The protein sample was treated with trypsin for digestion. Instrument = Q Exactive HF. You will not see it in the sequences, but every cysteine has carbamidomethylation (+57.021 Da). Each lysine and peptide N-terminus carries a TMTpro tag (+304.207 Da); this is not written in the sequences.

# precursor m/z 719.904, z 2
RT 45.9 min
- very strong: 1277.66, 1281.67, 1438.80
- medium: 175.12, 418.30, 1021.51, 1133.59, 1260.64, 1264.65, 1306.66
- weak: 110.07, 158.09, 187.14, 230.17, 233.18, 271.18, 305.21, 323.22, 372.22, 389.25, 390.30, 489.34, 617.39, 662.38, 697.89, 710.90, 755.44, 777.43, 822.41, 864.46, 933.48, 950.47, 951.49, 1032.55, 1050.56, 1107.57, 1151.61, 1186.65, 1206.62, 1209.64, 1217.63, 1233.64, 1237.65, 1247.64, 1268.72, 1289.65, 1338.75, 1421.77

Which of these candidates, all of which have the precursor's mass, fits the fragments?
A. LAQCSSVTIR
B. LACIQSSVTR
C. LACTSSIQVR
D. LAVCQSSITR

It's A: LAQCSSVTIR.

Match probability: 99%
Ions assigned: 158.09 (y1-NH3); 175.12 (y1); 271.18 (y2-NH3); 305.21 (cleaved tag); 372.22 (y3-NH3); 389.25 (y3); 390.30 (a1); 418.30 (b1); 489.34 (b2); 617.39 (b3); 662.38 (y6); 710.90 (precursor-H2O(2+)); 777.43 (b4); 822.41 (y7); 864.46 (b5); 933.48 (b6-H2O); 950.47 (y8); 951.49 (b6); 1021.51 (y9); 1032.55 (b7-H2O); 1050.56 (b7); 1133.59 (b8-H2O); 1151.61 (b8); 1438.80 (precursor)